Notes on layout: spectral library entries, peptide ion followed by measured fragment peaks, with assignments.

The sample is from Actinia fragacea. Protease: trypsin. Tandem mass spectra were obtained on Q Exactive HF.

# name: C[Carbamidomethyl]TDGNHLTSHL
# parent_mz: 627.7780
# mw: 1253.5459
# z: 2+
|| MZ || Rel. Int. (%) || annotation ||
|| 101.107 || 8 ||  ||
|| 110.071 || 41 || imm(H) ||
|| 129.102 || 100 ||  ||
|| 130.086 || 7 ||  ||
|| 133.043 || 21 || a1 ||
|| 147.112 || 10 ||  ||
|| 155.117 || 7 ||  ||
|| 197.164 || 14 ||  ||
|| 204.133 || 11 ||  ||
|| 211.083 || 12 ||  ||
|| 234.089 || 15 || a2 ||
|| 242.185 || 8 ||  ||
|| 262.084 || 8 || b2 ||
|| 269.159 || 14 || y2 ||
|| 291.165 || 23 ||  ||
|| 313.222 || 9 ||  ||
|| 356.191 || 7 || y3 ||
|| 457.239 || 11 || y4 ||
|| 563.276 || 9 ||  ||
|| 570.320 || 8 || y5 ||
|| 571.234 || 7 ||  ||
|| 582.392 || 8 ||  ||
|| 601.291 || 8 ||  ||
|| 609.804 || 7 ||  ||
|| 610.299 || 8 ||  ||
|| 618.317 || 10 ||  ||
|| 618.815 || 27 ||  ||
|| 619.263 || 10 || prec-NH3++ ||
|| 619.307 || 10 ||  ||
|| 685.231 || 7 || b6 ||
|| 841.357 || 8 ||  ||
|| 842.360 || 13 ||  ||
|| 941.428 || 8 ||  ||
|| 986.388 || 7 || b9 ||
|| 993.469 || 12 || y9 ||
|| 994.460 || 7 ||  ||
|| 1011.465 || 9 ||  ||
|| 1012.470 || 30 ||  ||
|| 1125.559 || 12 ||  ||
|| 1126.545 || 8 ||  ||
Estimated confidence: secure

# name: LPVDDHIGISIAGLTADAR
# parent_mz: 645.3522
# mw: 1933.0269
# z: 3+
|| MZ || Rel. Int. (%) || annotation ||
|| 102.882 || 16 ||  ||
|| 120.080 || 24 ||  ||
|| 134.630 || 18 ||  ||
|| 148.060 || 18 ||  ||
|| 165.541 || 14 ||  ||
|| 175.118 || 28 || y1 ||
|| 183.148 || 28 || a2 ||
|| 211.143 || 27 || b2 ||
|| 228.389 || 15 ||  ||
|| 231.299 || 17 ||  ||
|| 246.155 || 72 || y2 ||
|| 260.138 || 29 ||  ||
|| 279.097 || 21 ||  ||
|| 288.133 || 21 ||  ||
|| 303.792 || 18 ||  ||
|| 353.707 || 15 ||  ||
|| 410.743 || 15 ||  ||
|| 424.216 || 20 || b8++ ||
|| 453.736 || 15 ||  ||
|| 457.085 || 15 ||  ||
|| 458.729 || 31 ||  ||
|| 487.701 || 16 ||  ||
|| 515.267 || 20 || b10-H2O++ ||
|| 524.274 || 31 || b10++ ||
|| 533.264 || 65 || y5 ||
|| 677.317 || 28 || b6 ||
|| 703.369 || 100 || y7 ||
|| 764.230 || 16 ||  ||
|| 774.406 || 97 || y8 ||
|| 799.460 || 20 ||  ||
|| 847.429 || 23 || b8 ||
|| 902.411 || 17 ||  ||
|| 910.970 || 20 || y18++ ||
|| 974.518 || 18 || y10 ||
|| 1003.458 || 50 ||  ||
|| 1029.529 || 34 || b10-H2O ||
|| 1047.528 || 19 ||  ||
|| 1144.624 || 33 || y12 ||
|| 1545.668 || 19 ||  ||
|| 1989.251 || 16 ||  ||
Estimated confidence: secure